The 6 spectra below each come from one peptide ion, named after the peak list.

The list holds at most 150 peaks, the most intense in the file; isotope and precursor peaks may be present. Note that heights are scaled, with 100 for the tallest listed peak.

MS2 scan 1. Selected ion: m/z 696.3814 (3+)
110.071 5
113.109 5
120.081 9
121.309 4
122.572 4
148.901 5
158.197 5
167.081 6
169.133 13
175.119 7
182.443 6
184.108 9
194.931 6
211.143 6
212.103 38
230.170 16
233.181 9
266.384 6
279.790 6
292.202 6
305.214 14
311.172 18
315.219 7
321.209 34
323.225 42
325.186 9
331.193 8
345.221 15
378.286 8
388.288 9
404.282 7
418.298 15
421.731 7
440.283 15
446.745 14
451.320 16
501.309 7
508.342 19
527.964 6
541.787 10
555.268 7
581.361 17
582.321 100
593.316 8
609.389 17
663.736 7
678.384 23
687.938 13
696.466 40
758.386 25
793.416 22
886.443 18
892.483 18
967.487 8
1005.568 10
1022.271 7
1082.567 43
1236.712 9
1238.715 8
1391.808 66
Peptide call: [+304.2071]-YNPNVLPVQC[+45.9877]TGK[+304.2071] [strong, 90%]
Species: Mus musculus
Neutral mass: 2086.122 Da
Marked peaks:
- b2, 582.321
- y7, 1082.567
- y4, 758.386
- b4, 793.416
- y2, 508.342
- int. PNV, 311.172
- b5, 892.483
- y5, 886.443
- y3, 609.389
- y1, 451.320
- a1, 440.283
- intact tag, 305.214
- b6, 1005.568
- y7 2+, 541.787
- int. PVQ, 325.186

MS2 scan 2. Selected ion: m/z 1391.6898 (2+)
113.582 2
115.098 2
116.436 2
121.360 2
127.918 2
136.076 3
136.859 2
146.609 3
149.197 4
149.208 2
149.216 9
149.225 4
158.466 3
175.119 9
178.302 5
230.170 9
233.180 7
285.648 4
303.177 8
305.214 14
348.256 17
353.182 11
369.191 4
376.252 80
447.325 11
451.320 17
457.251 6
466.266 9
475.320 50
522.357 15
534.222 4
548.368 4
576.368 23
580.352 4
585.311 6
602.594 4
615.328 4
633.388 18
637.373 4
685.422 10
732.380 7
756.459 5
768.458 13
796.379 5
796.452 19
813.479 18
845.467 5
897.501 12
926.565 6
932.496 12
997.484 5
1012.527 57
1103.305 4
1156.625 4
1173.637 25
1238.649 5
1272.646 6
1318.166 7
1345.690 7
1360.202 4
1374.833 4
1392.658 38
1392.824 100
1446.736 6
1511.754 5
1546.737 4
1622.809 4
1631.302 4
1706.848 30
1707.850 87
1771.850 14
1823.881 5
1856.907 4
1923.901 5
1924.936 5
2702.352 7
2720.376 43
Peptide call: [+304.2071]-AVTGYTDPYTGDQISLFQAM[+15.9949]QR [very strong, 99%]
Theoretical neutral mass: 2781.3604 Da
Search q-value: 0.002
Species: Mus musculus
Neutral mass: 2781.365 Da
Order taken from the database: P8-Y9, T10-L16, F17-M20
Marked peaks:
- b1, 376.252
- b7, 1012.527
- b2, 475.320
- y15-CH4SO, 1706.848
- y10-CH4SO, 1173.637
- b3, 576.368
- b5, 796.452
- b4, 633.388
- a1, 348.256
- intact tag, 305.214
- a5, 768.458
- b6, 897.501
- y8-CH4SO, 932.496
- a2, 447.325
- y1, 175.119
- y2, 303.177
- y12-CH4SO, 1345.690
- y6-CH4SO, 732.380
- b9, 1272.646
- y13-CH4SO, 1446.736
- y5-CH4SO, 585.311
- y4-CH4SO, 457.251
- y7-CH4SO, 845.467
- y6, 796.379
- int. PYTGD, 534.222
- a3, 548.368
- immonium Y, 136.076

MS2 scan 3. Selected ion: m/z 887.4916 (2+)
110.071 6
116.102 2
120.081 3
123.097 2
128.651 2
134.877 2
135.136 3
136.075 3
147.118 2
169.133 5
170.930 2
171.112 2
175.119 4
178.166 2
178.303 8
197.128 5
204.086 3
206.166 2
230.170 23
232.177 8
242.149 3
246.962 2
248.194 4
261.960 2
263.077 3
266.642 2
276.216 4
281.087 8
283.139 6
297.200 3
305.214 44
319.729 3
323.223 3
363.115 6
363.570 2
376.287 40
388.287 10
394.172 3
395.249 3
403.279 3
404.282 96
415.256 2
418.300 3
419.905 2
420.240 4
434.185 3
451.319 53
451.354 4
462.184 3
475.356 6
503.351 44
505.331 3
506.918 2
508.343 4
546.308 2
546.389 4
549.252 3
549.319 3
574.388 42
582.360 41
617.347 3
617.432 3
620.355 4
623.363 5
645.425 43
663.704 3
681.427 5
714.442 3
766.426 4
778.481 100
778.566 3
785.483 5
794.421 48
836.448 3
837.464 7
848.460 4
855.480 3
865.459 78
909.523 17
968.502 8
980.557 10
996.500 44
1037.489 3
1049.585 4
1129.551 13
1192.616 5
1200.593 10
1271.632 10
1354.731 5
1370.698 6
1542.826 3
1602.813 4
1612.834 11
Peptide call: [+304.2071]-VVAAC[+45.9877]AMPVMK[+304.2071] [strong, 90%]
Species: Mus musculus
Neutral mass: 1772.969 Da
Marked peaks:
- y4, 778.481
- b1, 404.282
- b6, 865.459
- y1, 451.319
- b5, 794.421
- b2, 503.351
- intact tag, 305.214
- b7, 996.500
- b4, 645.425
- b3, 574.388
- y2, 582.360
- a1, 376.287
- y5, 909.523
- y7, 1129.551
- y8, 1200.593
- y9, 1271.632
- y6, 980.557
- a7, 968.502
- a6, 837.464
- a2, 475.356
- y10, 1370.698
- int. AAC[+45.9877]A, 363.115
- y3, 681.427
- int. PV, 197.128
- b9, 1192.616
- int. PV-CO, 169.133
- a5, 766.426
- a3, 546.389
- a4, 617.432
- int. VAA, 242.149
- int. VA, 171.112

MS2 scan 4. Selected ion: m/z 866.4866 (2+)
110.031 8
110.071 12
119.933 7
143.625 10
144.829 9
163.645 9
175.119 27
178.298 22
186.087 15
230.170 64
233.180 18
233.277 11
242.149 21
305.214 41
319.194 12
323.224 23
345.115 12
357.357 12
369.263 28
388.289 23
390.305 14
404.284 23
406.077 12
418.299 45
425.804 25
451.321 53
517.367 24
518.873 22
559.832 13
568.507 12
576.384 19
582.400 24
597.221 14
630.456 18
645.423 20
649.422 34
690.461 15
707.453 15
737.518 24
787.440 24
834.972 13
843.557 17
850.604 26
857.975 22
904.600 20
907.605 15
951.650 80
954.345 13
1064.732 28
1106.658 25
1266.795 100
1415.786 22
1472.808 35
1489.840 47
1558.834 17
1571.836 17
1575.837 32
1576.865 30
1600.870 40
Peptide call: [+304.2071]-K[+304.2071]ITISDC[+45.9877]GQL [strong, 90%]
Species: Mus musculus
Neutral mass: 1730.959 Da
Marked peaks:
- b6, 1266.795
- b3, 951.650
- intact tag, 305.214
- b9, 1600.870
- b8, 1472.808
- b4, 1064.732
- b2, 850.604
- b1, 737.518
- prec-NH3 2+, 857.975
- b7, 1415.786
- y2-H2O, 242.149
- b5 2+, 576.384

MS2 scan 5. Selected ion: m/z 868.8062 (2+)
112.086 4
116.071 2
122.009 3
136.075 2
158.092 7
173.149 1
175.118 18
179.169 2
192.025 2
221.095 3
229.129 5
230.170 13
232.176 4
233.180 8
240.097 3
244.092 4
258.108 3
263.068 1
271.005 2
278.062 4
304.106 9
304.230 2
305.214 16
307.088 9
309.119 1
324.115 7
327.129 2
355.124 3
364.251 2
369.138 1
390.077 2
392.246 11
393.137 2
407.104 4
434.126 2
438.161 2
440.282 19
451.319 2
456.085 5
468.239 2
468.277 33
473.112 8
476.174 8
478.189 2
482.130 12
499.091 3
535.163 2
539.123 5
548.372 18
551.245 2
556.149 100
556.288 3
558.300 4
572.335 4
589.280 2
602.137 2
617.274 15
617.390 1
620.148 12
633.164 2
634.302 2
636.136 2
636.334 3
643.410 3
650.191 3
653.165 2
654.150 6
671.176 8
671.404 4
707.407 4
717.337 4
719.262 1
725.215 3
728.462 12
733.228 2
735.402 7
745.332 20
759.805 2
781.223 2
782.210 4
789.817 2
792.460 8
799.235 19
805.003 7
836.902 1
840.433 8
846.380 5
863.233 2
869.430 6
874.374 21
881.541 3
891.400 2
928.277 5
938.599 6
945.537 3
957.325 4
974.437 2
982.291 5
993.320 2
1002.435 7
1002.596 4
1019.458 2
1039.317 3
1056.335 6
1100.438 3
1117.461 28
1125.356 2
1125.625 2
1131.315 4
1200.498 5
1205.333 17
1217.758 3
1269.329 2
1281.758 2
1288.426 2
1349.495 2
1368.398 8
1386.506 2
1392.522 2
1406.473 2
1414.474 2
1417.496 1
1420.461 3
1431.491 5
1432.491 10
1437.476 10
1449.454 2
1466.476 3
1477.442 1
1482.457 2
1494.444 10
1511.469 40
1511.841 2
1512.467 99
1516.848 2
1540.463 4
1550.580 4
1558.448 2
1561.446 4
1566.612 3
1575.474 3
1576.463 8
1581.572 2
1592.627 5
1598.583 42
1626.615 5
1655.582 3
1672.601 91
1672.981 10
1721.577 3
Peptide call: [+304.2071]-YC[+45.9877]QEQDM[+15.9949]C[+45.9877]C[+45.9877]R [strong, 90%]
Species: Mus musculus
Neutral mass: 1735.598 Da
Marked peaks:
- y4-CH4SO, 556.149
- b1, 468.277
- b6, 1117.461
- b4, 874.374
- b3, 745.332
- y6-CH4SO, 799.235
- a1, 440.282
- y1, 175.118
- y9-CH4SO, 1205.333
- intact tag, 305.214
- b2, 617.274
- y4, 620.148
- y2-NH3, 307.088
- y3, 473.112
- y5-CH4SO, 671.176
- b5, 1002.435
- y1-NH3, 158.092
- y2, 324.115
- y8-CH4SO, 1056.335
- y3-NH3, 456.085
- y7-CH4SO, 928.277
- a4, 846.380
- b7-CH4SO, 1200.498
- int. C[+45.9877]QE, 407.104
- a3, 717.337
- immonium R-NH3, 112.086
- b6-NH3, 1100.438
- y6, 863.233
- int. C[+45.9877]QEQ, 535.163
- a5, 974.437
- a2, 589.280
- b8-CH4SO, 1349.495
- immonium Y, 136.075
- y9, 1269.329
- y4-H2O, 602.137

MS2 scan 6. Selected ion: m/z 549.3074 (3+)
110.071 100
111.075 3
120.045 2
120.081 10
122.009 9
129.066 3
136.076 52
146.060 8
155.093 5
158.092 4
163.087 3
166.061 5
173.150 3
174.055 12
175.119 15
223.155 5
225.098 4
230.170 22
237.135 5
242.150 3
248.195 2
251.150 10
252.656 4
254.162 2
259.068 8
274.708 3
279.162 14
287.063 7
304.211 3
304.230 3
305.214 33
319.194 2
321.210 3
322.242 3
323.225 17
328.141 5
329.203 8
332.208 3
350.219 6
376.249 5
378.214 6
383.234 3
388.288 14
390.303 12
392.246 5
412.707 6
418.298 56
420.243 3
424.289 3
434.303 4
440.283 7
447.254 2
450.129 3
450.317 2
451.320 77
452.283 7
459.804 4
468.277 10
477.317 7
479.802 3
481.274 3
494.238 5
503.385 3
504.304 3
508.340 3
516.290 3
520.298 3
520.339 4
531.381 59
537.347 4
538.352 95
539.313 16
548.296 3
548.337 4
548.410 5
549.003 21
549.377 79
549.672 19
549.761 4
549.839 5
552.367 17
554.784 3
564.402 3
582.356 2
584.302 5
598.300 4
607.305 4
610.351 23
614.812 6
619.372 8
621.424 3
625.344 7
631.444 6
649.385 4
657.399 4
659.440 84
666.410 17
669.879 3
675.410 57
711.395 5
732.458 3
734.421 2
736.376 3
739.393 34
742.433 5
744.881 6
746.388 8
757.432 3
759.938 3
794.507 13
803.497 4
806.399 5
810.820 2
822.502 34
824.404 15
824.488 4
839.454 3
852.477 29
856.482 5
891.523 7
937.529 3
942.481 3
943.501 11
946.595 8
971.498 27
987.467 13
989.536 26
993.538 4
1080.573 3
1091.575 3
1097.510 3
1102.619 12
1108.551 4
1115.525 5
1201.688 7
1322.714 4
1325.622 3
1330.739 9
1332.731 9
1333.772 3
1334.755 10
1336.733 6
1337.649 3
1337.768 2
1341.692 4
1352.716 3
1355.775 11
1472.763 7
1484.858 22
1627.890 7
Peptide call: [+304.2071]-LIQYC[+45.9877]HSK[+304.2071] [strong, 90%]
Neutral mass: 1644.900 Da
Marked peaks:
- immonium H, 110.071
- y2, 538.352
- b3, 659.440
- y1, 451.320
- b2, 531.381
- y3, 675.410
- b1, 418.298
- immonium Y, 136.076
- b4, 822.502
- intact tag, 305.214
- b5, 971.498
- y4, 824.404
- a4, 794.507
- y5, 987.467
- a1, 390.303
- a5, 943.501
- y3-H2O 2+, 329.203
- int. C[+45.9877]H-CO, 259.068
- int. C[+45.9877]H, 287.063
- y4 2+, 412.707
- a3, 631.444
- y7 2+, 614.812
- y5 2+, 494.238
- y6, 1115.525
- y4-H2O, 806.399
- int. HS, 225.098
- b7 2+, 598.300
- y3-H2O, 657.399
- y2-H2O, 520.339
- b6, 1108.551
- y6-H2O, 1097.510
- int. IQ, 242.150
- immonium H isotope, 111.075
- int. YC[+45.9877]H, 450.129
- b6 2+, 554.784
- a2, 503.385

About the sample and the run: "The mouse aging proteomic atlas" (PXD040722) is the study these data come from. Species sampled: Mus musculus. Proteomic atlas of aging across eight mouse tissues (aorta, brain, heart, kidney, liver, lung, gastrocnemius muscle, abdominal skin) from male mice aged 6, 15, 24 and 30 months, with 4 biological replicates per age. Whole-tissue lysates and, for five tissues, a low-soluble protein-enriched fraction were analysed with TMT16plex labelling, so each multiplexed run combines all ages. enzyme=trypsin. The peptides were measured on Orbitrap Fusion Lumos.